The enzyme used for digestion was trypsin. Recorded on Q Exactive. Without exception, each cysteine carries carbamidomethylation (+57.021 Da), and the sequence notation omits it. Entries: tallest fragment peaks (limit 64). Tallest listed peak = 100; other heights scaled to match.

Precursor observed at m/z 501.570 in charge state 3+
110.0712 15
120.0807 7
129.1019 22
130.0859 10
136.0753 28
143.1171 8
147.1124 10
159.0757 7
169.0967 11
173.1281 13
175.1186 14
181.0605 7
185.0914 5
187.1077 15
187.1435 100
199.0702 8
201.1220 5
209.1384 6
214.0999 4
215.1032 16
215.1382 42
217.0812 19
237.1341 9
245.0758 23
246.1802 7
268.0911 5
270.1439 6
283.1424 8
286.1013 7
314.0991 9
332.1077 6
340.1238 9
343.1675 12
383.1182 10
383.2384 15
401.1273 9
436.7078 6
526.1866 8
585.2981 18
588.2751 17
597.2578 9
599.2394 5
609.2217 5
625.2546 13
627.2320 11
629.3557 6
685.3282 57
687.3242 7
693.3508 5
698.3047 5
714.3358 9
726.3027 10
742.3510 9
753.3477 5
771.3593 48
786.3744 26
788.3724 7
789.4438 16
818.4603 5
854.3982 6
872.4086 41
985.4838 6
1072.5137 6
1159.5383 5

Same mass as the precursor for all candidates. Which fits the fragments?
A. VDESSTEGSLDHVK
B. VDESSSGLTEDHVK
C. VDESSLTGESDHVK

Candidate C.

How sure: confident
Peak identities:
y7	771.3593
y8	872.4086
y1-H2O	129.1019
y5	585.2981
b2	215.1032
y3	383.2384
imm. H	110.0712
a2	187.1077
y1-NH3	130.0859
y1	147.1124
int(SDH)	340.1238
y6	714.3358
int(DES-H2O)	314.0991
y2	246.1802
int(DES)	332.1077
y8-H2O	854.3982
y10	1072.5137
y8^2	436.7078
y9	985.4838
y7-H2O	753.3477
y11	1159.5383